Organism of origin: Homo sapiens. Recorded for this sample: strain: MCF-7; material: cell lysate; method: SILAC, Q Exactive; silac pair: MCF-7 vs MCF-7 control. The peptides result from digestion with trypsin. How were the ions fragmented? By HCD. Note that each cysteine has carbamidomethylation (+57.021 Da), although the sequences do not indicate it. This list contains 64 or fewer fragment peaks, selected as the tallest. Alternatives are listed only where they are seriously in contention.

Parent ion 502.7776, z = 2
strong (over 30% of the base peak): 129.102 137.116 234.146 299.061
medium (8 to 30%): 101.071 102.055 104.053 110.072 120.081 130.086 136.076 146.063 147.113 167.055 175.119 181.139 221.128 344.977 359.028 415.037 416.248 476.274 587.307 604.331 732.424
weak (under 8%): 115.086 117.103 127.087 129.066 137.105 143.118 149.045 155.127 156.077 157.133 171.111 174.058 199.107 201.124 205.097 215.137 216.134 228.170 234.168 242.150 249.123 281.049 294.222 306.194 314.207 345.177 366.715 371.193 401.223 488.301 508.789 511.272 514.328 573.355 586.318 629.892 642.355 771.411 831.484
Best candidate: (ac)-MVKQIESK
How sure: firm
Formula: C43H77N11O14S
Calculated monoisotopic mass: 1003.5372 Da
Explained intensity: 48%
Bond coverage: 7 of 7
Protein: Thioredoxin (TXN, P10599)
Location: 1-8
Neutral mass: 1003.541 Da
Residues whose order the peaks leave open: none
Ion assignments:
147.113  y(1) +K
234.146  y(2) +S
476.274  y(4) +IE
604.331  y(5) +Q
732.424  y(6) +K
366.715  y(6)++
831.484  y(7) +V
416.248  y(7)++
174.058  b(1) +(ac)-M
401.223  b(3) +VK
642.355  b(5) +QI
771.411  b(6) +E
129.102  y(1)-H2O
130.086  y(1)-NH3
216.134  y(2)-H2O
345.177  y(3)-H2O
586.318  y(5)-H2O
587.307  y(5)-NH3
511.272  b(4)-H2O
146.063  a(1)
371.193  int. QIE
101.071  imm. Q
102.055  imm. E
104.053  imm. M